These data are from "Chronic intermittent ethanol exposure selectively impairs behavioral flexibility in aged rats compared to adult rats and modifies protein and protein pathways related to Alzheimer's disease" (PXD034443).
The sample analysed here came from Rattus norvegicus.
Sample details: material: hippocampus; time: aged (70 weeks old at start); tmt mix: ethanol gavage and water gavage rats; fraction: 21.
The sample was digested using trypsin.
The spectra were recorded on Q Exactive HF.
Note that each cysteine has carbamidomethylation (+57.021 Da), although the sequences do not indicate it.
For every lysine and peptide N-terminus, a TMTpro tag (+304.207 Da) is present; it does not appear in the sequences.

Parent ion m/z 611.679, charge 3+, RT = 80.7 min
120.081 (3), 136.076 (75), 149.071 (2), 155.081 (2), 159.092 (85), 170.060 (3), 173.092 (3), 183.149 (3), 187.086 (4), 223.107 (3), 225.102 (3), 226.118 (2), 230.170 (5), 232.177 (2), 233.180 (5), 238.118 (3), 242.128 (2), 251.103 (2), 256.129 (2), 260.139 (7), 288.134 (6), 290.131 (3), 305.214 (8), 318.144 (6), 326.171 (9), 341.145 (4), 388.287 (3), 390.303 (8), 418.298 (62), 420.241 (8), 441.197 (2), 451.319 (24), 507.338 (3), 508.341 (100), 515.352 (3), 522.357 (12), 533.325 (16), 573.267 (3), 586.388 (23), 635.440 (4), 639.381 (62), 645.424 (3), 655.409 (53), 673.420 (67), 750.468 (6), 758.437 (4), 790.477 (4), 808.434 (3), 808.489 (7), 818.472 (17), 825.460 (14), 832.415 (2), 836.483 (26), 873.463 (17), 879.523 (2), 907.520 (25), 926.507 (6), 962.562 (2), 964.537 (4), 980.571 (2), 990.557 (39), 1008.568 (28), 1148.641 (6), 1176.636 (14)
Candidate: LPASYATWMGK, almost certain
PTMs: only the fixed ones
Formula: C73[13C]14H135N15[15N]4O21S
Calculated monoisotopic mass: 1832.0152 Da
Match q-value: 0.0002
Protein match: Xaa-Pro dipeptidase (Pepd, Q5I0D7)
Organism: Rattus norvegicus
Explained peaks: 451.32: y1; 508.34: y2; 639.38: y3; 825.46: y4; 926.51: y5; 418.30: b1; 515.35: b2; 586.39: b3; 673.42: b4; 836.48: b5; 907.52: b6; 1008.57: b7; 808.43: y4-17; 655.41: b4-18; 818.47: b5-18; 990.56: b7-18; 1176.64: b8-18; 390.30: a1; 645.42: a4; 808.49: a5; 879.52: a6; 980.57: a7; 155.08: internal AT-18; 173.09: internal AT; 223.11: internal SY-28; 238.12: internal PAS-18; 251.10: internal SY; 256.13: internal PAS; 260.14: internal TW-28; 288.13: internal TW; 136.08: imm(Y); 159.09: imm(W); 305.21: tag ion